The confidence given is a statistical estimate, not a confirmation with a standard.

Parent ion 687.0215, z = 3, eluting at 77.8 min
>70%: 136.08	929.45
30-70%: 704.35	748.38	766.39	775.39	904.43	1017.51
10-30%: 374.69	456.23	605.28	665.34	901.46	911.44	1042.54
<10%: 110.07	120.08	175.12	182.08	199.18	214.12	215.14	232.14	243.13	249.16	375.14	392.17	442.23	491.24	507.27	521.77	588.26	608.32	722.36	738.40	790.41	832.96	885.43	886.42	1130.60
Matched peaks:
- 175.12: y1
- 232.14: y2
- 392.17: y3
- 491.24: y4
- 605.28: y5
- 704.35: y6
- 775.39: y7
- 904.43: y8
- 1017.51: y9
- 1130.60: y10
- 507.27: b2
- 608.32: b3
- 665.34: b4
- 766.39: b5
- 929.45: b6
- 1042.54: b7
- 375.14: y3-NH3
- 588.26: y5-NH3
- 886.42: y8-H2O
- 748.38: b5-H2O
- 911.44: b6-H2O
- 738.40: a5
- 901.46: a6
- 214.12: VN internal
- 215.14: IE-CO internal
- 243.13: IE internal
- 136.08: imm(Y)
Best hit: [TMTpro]-SDTGTYIIEAVNVC[Carbamidomethyl]GR
Posterior probability: 99%
Share of listed intensity explained: 88%
Bond coverage: 14 of 15
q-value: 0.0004
From protein: Titin (Ttn, A2ASS6)
Precursor neutral mass: 2058.043 Da

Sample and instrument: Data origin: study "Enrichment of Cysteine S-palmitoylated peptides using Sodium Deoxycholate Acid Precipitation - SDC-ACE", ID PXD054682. The study's record names Acyrthosiphon pisum and Mus musculus. The sample: material: tissue membrane protein fraction (pooled TMT mix of six tissues); tmt channels: kidney, heart, brain, liver, brown adipose tissue, white adipose tissue (2 replicates each), tissue mixture; extract: SDC-ACE enriched de-palmitoylated peptides; method: TMTpro labelling, high pH RP fractionation, Orbitrap Exploris 480, HCD; fraction: high pH fraction 04. Enzymatic digestion was performed using trypsin. Peptides were fragmented with HCD.